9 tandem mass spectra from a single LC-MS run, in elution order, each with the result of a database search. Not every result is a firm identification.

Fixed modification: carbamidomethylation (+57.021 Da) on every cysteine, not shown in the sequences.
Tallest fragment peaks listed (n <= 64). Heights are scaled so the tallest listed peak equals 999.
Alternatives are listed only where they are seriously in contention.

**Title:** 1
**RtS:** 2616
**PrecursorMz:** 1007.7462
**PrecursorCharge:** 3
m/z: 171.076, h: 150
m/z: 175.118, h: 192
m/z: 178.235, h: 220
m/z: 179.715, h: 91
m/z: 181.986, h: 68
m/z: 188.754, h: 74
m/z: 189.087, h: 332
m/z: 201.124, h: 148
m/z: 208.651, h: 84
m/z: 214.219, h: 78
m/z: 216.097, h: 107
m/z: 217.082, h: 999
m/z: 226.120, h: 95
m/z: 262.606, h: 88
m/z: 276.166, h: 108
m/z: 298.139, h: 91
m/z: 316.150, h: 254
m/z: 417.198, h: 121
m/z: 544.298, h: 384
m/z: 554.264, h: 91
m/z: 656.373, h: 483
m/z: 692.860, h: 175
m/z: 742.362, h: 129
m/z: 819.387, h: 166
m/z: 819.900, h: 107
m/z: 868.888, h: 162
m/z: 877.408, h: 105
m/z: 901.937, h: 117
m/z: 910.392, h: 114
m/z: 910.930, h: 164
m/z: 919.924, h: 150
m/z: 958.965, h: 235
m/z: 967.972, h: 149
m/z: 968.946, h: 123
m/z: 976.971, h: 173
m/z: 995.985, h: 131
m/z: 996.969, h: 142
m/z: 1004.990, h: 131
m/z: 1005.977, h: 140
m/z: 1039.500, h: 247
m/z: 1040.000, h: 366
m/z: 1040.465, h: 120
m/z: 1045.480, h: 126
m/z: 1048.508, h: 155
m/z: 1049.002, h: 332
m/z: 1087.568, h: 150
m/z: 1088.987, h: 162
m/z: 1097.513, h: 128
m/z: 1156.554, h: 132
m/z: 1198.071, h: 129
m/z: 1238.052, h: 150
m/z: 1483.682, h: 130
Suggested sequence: SEVTSQS(ph)GLS(ph)NSSDS(ph)LDSSTRPPSVTR
Assignment confidence: 0.30
Alternative assignments: SEVTS(ph)QSGLS(ph)NSSDS(ph)LDSSTRPPSVTR (confidence 0.20); SEVTS(ph)QS(ph)GLSNSSDS(ph)LDSSTRPPSVTR (confidence 0.20); other (confidence 0.30)
The fragments leave the site open.
Ions assigned, taking the likeliest candidate:
ion	m/z
y1	175.118
a2	189.087
b2	217.082
y2	276.166
b3-H2O	298.139
b3	316.150
b4	417.198
y10 2+	544.298
y6	656.373
y13-H3PO4 2+	692.860

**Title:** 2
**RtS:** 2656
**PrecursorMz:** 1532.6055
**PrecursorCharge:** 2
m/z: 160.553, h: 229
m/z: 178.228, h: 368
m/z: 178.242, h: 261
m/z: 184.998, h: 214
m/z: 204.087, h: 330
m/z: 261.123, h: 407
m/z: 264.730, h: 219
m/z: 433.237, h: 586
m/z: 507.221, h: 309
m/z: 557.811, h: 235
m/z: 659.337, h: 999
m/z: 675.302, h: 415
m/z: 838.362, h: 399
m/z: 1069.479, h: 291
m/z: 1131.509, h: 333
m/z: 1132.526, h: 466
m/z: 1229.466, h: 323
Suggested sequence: LGEDPYYTENGGGQGYSS(ph)GPGAS(ph)PETQGK isolated at M+1
Assignment confidence: 0.20
Alternative assignments: LGEDPYYTENGGGQGYS(ph)SGPGAS(ph)PETQGK isolated at M+1 (confidence 0.15); LGEDPYYT(ph)ENGGGQGYSSGPGAS(ph)PETQGK isolated at M+1 (confidence 0.15); LGEDPYYTENGGGQGY(ph)SSGPGAS(ph)PETQGK isolated at M+1 (confidence 0.05); other (confidence 0.45)
The fragments leave the site open.
Ions assigned, taking the likeliest candidate:
ion	m/z
y4	433.237
y6	659.337
b6	675.302
b7	838.362

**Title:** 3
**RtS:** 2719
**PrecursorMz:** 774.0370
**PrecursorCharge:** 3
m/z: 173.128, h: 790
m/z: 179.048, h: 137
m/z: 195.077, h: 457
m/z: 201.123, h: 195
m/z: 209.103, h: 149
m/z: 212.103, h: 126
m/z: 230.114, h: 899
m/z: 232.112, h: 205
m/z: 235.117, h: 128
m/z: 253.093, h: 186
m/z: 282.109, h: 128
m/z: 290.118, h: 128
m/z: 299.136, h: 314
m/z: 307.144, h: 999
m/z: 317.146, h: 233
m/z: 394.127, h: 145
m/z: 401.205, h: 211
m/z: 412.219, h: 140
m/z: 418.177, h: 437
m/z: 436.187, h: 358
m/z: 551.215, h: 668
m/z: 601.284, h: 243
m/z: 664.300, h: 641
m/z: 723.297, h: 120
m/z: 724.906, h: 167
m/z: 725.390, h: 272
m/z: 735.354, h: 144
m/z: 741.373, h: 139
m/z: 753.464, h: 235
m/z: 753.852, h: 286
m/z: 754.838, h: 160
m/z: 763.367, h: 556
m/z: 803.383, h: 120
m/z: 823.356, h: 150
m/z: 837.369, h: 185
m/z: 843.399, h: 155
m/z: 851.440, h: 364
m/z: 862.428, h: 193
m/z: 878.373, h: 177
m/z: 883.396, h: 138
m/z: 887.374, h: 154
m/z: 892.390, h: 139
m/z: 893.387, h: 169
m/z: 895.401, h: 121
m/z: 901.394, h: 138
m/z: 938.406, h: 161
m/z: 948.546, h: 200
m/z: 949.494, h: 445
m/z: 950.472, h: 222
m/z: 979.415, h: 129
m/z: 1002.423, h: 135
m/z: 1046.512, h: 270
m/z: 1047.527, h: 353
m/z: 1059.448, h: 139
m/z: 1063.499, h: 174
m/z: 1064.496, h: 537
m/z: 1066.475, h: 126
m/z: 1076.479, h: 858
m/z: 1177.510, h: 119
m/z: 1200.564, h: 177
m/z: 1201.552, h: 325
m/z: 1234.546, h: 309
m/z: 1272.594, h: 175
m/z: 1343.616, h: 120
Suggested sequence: S(ph)RSLTLLPHGTPSSASPCSQR isolated at M+1
Assignment confidence: 0.55
Alternative assignments: SRSLT(ph)LLPHGTPSSASPCSQR isolated at M+1 (confidence 0.25); SRS(ph)LTLLPHGTPSSASPCSQR isolated at M+1 (confidence 0.05); other (confidence 0.15)
The fragments leave the site open.
Ions assigned, taking the likeliest candidate:
ion	m/z
b7-H3PO4	753.464
b7	851.440
y8	892.390
y8 iso1	893.387
y9	979.415
y10-NH3	1059.448
b20-NH3 2+	1064.496
y10	1076.479
y11	1177.510
y12	1234.546

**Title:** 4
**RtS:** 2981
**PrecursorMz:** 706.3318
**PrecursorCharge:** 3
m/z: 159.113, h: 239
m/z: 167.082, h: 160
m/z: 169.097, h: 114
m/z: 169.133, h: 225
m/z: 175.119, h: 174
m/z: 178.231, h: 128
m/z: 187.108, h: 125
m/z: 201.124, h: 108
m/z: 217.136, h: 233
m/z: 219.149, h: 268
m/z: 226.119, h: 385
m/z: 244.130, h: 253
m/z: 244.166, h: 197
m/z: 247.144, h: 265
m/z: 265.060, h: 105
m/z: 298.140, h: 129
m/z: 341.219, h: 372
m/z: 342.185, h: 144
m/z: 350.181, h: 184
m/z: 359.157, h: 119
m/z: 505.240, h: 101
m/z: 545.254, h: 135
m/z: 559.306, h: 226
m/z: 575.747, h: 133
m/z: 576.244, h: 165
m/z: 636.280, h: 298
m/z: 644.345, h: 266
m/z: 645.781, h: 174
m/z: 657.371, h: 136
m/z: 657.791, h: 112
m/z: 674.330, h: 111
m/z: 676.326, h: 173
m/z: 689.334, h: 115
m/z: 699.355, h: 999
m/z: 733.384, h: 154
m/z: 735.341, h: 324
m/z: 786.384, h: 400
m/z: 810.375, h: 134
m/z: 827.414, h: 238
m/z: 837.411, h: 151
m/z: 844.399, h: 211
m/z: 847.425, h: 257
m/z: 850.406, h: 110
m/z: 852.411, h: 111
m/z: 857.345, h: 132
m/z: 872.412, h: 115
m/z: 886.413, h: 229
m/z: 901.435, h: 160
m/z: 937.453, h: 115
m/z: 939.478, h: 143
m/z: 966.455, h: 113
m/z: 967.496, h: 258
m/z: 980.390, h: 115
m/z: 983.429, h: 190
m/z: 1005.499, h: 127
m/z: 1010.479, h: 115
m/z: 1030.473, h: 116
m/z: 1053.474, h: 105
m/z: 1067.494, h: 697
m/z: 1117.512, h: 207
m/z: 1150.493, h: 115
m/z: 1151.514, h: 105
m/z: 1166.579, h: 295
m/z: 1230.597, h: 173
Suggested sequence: DSLPSDS(ph)PPITVQPQANNR isolated at M+1
Assignment confidence: 0.30
Alternative assignments: DSLPSDSPPIT(ph)VQPQANNR isolated at M+1 (confidence 0.15); DS(ph)LPSDSPPITVQPQANNR isolated at M+1 (confidence 0.10); other (confidence 0.45)
The fragments leave the site open.
Ions assigned, taking the likeliest candidate:
ion	m/z
y1	175.119
b3-H2O	298.140
y6 2+	350.181
y6	699.355
y7-NH3	810.375
y7	827.414

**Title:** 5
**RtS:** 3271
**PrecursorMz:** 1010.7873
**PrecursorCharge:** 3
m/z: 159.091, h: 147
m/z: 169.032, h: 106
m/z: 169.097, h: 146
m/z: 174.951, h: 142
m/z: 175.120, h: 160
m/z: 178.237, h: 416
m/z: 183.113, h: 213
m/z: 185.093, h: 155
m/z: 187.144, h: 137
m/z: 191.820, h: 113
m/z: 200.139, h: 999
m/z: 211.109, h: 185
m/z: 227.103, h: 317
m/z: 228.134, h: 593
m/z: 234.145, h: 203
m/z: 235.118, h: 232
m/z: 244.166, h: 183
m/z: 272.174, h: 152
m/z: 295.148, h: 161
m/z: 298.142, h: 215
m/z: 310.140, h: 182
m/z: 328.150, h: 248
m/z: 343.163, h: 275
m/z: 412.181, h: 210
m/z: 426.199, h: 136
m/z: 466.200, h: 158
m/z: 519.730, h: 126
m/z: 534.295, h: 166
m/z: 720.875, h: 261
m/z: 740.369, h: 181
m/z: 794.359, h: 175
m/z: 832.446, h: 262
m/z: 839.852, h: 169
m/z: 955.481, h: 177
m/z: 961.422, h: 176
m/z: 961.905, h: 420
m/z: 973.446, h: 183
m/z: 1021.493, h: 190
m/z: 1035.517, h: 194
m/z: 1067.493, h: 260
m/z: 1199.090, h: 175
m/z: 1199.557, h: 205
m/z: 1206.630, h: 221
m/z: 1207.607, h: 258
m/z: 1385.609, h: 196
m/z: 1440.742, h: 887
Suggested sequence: NLDSS(ph)PETSSSMSSVPHSSSIANLQTASK isolated at M+1
Assignment confidence: 0.25
Alternative assignments: NLDSSPETSSSMS(ph)SVPHSSSIANLQTASK isolated at M+1 (confidence 0.10); NLDSSPETSSS(ph)MSSVPHSSSIANLQTASK isolated at M+1 (confidence 0.10); NLDSSPETS(ph)SSMSSVPHSSSIANLQTASK isolated at M+1 (confidence 0.10); other (confidence 0.45)
The fragments leave the site open.
Ions assigned, taking the likeliest candidate:
ion	m/z
a2	200.139
b2-NH3	211.109
PE internal	227.103
b2	228.134
y2	234.145
PH internal	235.118
PET-H2O internal	310.140
PET internal	328.150
b3	343.163
b4-H2O	412.181
y14 2+	720.875
y8	832.446
y12	1206.630
y14	1440.742

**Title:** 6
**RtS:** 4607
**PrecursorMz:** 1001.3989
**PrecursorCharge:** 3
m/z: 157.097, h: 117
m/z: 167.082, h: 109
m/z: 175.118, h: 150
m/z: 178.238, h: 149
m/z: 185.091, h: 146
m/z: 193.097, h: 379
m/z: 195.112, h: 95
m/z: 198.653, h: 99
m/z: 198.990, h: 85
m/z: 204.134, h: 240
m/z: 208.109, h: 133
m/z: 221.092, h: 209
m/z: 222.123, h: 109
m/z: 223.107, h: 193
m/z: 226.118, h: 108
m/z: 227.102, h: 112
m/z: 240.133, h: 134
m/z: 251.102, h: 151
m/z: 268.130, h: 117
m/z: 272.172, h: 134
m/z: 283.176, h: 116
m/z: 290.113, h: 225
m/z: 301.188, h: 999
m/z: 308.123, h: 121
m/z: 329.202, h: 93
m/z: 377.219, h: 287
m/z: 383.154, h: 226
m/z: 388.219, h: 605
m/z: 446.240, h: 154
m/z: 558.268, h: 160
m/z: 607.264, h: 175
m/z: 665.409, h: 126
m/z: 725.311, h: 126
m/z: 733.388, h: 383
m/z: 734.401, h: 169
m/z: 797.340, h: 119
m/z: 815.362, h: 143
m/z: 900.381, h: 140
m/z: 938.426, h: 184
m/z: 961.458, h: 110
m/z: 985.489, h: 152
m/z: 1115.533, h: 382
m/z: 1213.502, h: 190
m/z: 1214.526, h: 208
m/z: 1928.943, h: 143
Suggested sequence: GYSYFT(ph)GSSPPLS(ph)PSTPSES(ph)PTFSPGK
Assignment confidence: 0.30
Alternative assignments: GYSYFT(ph)GSS(ph)PPLSPSTPSES(ph)PTFSPGK (confidence 0.25); GYSY(ph)FTGSSPPLS(ph)PSTPSES(ph)PTFSPGK (confidence 0.05); GYSY(ph)FTGSS(ph)PPLSPSTPSES(ph)PTFSPGK (confidence 0.05); other (confidence 0.35)
The fragments leave the site open.
Ions assigned, taking the likeliest candidate:
ion	m/z
SP-CO internal	157.097
SP-H2O internal	167.082
SP internal	185.091
a2	193.097
PP internal	195.112
y2	204.134
b2	221.092
YS-CO internal	223.107
YS internal	251.102
y3-H2O	283.176
b3-H2O	290.113
y3	301.188
b3	308.123
y4	388.219
y11-H3PO4 2+	558.268
y11 2+	607.264
y7	733.388
y8	900.381
y11-H3PO4	1115.533

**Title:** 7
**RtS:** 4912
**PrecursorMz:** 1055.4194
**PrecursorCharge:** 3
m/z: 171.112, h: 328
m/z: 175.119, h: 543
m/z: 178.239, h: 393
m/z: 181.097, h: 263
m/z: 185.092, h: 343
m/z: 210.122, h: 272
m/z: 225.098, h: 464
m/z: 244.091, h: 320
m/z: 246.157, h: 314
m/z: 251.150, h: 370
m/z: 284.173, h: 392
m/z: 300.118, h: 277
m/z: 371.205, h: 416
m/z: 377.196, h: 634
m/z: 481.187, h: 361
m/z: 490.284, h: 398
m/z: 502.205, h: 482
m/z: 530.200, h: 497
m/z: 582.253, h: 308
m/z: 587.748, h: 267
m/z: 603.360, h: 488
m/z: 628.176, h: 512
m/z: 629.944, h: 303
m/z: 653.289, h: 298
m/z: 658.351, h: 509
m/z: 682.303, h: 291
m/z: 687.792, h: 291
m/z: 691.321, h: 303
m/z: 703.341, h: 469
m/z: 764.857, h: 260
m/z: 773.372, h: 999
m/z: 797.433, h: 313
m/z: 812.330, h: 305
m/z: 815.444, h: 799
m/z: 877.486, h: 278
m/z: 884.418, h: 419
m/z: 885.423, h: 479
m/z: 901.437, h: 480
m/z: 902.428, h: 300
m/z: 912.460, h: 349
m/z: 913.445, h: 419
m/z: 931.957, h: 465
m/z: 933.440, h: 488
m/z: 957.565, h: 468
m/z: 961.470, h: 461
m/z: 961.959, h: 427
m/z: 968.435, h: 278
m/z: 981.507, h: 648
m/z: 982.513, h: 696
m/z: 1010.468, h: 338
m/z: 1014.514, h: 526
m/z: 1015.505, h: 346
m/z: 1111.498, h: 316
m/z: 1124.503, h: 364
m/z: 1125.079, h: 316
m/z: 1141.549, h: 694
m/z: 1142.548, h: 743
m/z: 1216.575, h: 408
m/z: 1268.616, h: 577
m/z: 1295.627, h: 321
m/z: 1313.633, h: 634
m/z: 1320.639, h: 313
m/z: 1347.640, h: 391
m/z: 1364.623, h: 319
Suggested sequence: DMPHPLAGS(ph)SSEEAVGGDST(ph)PS(ph)PDLLMAR
Assignment confidence: 0.20
Alternative assignments: DMPHPLAGS(ph)SSEEAVGGDS(ph)TPS(ph)PDLLMAR (confidence 0.15); DMPHPLAGSS(ph)SEEAVGGDST(ph)PS(ph)PDLLMAR (confidence 0.10); DMPHPLAGSSS(ph)EEAVGGDST(ph)PS(ph)PDLLMAR (confidence 0.10); other (confidence 0.45)
The fragments leave the site open.
Ions assigned, taking the likeliest candidate:
ion	m/z
y1	175.119
y2	246.157
y3	377.196
b4	481.187
y4	490.284
y5	603.360
b6	691.321
y7-H2O	797.433
y7	815.444
y9-H3PO4	981.507
y9-H3PO4 iso1	982.513

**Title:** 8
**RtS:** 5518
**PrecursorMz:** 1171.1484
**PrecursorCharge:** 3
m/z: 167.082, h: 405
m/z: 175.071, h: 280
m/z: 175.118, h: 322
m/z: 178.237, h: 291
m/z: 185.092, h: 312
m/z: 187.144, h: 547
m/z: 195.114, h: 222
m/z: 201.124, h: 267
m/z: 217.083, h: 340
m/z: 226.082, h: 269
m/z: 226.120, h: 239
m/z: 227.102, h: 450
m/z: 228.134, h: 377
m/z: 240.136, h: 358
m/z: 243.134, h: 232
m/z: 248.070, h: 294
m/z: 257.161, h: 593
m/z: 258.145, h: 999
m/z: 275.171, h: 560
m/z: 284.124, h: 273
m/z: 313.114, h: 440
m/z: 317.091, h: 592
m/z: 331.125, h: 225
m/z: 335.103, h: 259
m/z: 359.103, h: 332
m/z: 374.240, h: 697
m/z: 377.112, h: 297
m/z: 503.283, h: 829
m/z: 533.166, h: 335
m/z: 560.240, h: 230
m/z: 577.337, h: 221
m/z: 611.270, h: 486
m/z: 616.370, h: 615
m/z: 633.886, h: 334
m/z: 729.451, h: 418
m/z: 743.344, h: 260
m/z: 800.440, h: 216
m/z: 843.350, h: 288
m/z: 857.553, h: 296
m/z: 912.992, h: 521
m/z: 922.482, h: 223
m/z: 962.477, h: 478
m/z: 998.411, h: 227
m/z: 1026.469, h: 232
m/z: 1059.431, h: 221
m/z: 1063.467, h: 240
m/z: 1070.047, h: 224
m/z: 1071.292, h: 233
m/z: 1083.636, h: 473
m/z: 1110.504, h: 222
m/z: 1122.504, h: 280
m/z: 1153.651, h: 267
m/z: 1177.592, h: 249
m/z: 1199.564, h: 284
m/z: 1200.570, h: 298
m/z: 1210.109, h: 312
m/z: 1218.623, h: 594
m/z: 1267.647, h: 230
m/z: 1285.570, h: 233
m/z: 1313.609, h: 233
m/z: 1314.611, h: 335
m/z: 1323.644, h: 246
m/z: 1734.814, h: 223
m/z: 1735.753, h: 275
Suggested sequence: SSCSEYS(ph)PS(ph)IESDPEGFEIS(ph)PEKIIEVQK
Assignment confidence: 0.45
Alternative assignments: SSCSEY(ph)S(ph)PSIESDPEGFEIS(ph)PEKIIEVQK (confidence 0.20); SSCS(ph)EYS(ph)PSIESDPEGFEIS(ph)PEKIIEVQK (confidence 0.10); other (confidence 0.25)
The fragments leave the site open.
Ions assigned, taking the likeliest candidate:
ion	m/z
b2	175.071
y2-H2O	257.161
y2-NH3	258.145
y2	275.171
PEG internal	284.124
b3-H2O	317.091
b3	335.103
CSE-H2O internal	359.103
y3	374.240
CSE internal	377.112
y4	503.283
b5-H2O	533.166
PEGFE internal	560.240
y5	616.370
y6	729.451
y7	857.553
y16-H3PO4 2+	912.992
y9	1083.636

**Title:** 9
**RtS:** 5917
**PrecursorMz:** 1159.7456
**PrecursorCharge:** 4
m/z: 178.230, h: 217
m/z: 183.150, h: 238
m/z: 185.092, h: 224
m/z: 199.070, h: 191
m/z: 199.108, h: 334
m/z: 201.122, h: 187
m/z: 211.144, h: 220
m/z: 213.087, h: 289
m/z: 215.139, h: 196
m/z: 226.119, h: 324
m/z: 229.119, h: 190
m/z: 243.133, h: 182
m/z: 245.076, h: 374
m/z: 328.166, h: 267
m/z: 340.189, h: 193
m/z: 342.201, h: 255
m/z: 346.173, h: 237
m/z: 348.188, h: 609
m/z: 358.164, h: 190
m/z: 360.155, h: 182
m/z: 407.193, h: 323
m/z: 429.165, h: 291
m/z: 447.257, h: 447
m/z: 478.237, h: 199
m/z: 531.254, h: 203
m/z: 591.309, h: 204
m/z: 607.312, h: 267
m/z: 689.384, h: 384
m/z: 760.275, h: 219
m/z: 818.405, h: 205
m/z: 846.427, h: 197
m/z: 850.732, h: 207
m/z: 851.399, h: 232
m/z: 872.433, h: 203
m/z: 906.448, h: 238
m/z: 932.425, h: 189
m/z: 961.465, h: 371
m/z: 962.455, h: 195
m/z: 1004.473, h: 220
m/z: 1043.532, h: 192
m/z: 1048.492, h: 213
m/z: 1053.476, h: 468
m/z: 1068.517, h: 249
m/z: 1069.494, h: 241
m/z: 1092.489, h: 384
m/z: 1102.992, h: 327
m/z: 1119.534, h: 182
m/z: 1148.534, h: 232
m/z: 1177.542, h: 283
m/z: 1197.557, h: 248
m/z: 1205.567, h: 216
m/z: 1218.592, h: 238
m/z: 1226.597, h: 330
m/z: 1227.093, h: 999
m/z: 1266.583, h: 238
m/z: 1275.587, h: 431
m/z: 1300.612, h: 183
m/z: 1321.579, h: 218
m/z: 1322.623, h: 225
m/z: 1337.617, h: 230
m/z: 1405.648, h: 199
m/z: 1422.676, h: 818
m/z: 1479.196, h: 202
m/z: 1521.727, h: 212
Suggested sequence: ESET(ph)FS(ph)DSSPIEIIDEFPTFVSAKDDS(ph)PKEYTDLEVSNK
Assignment confidence: 0.40
Alternative assignments: ESET(ph)FSDSS(ph)PIEIIDEFPTFVS(ph)AKDDSPKEYTDLEVSNK (confidence 0.15); ESETFS(ph)DSS(ph)PIEIIDEFPTFVS(ph)AKDDSPKEYTDLEVSNK (confidence 0.15); ES(ph)ETFS(ph)DSSPIEIIDEFPTFVS(ph)AKDDSPKEYTDLEVSNK (confidence 0.05); other (confidence 0.25)
The fragments leave the site open.
Ions assigned, taking the likeliest candidate:
ion	m/z
b2-H2O	199.070
PIE internal	340.189
IID internal	342.201
y3	348.188
IDE internal	358.164
b4-H3PO4	429.165
y4	447.257
y6	689.384
y22 3+	850.732
y18-H3PO4 2+	1004.473
y18 2+	1053.476
y9	1068.517
y19 2+	1102.992
y10	1197.557
y22-H3PO4 2+	1226.597
y22-H2O 2+	1266.583
y22 2+	1275.587
y34 3+	1321.579

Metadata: Organism of origin: Mus musculus. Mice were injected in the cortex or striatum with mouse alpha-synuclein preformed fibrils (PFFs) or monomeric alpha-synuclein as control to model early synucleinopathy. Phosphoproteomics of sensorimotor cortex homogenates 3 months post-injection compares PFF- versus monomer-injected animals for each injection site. Recorded for this sample: strain: C57; material: sensorimotor cortex homogenate; treatment: monomeric alpha-synuclein (control); time: 3 months post-injection; extract: phosphopeptide enrichment (PolyMAC). Proteins were subjected to digestion with trypsin. Tandem mass spectra were obtained on Orbitrap Fusion Lumos by means of HCD fragmentation.